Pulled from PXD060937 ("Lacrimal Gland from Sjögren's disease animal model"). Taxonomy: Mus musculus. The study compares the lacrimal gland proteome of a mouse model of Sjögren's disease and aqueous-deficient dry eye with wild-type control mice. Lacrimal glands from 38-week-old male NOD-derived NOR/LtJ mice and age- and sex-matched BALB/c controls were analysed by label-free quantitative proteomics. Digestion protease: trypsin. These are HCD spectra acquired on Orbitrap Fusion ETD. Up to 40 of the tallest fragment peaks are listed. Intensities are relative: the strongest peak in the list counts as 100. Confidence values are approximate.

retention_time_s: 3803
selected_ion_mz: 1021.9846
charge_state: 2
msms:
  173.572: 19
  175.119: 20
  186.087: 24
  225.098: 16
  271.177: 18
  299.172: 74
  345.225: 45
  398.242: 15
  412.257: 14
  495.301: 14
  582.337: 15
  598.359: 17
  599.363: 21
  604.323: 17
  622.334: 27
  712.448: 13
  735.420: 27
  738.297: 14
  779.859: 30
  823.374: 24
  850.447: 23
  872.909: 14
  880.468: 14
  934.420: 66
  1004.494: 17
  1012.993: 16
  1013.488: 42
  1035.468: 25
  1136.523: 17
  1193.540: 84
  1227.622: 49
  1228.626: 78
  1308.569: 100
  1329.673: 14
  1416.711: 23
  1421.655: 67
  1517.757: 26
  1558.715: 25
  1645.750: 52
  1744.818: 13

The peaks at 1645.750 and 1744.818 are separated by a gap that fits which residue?
The peaks are 99.068 apart, matching valine (V) with residue mass 99.068.

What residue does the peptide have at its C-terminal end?
Arginine, written R.

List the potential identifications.
#1 NALVSHLDGTTPVC[+45.9877]EDIGR, very strong

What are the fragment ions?
1308.569 is y12; 1193.540 is y11; 299.172 is b3; 1421.655 is y13; 934.420 is y8; 1645.750 is y15; 345.225 is y3; 1013.488 is p-NH3++; 779.859 is y14++; 622.334 is b6; 735.420 is b7; 1558.715 is y14; 1035.468 is y9; 823.374 is y15++; 186.087 is b2; 850.447 is b8; 175.119 is y1; 271.177 is a3; 604.323 is b6-H2O; 1136.523 is y10; 1012.993 is p-H2O++; 225.098 is internal SH; 398.242 is b4; 872.909 is y16++; 738.297 is y6; 1744.818 is y16

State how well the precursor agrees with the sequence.
The error is -0.7 ppm, given a calculated m/z of 1021.9853.

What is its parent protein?
Cytochrome b-c1 complex subunit 1, mitochondrial (Uqcrc1, Q9CZ13), residues 397 to 415.

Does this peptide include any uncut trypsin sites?
No site was missed.

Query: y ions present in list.
y1, y3, y6, y8, y9, y10, y11, y12, y13, y14, y15 and y16.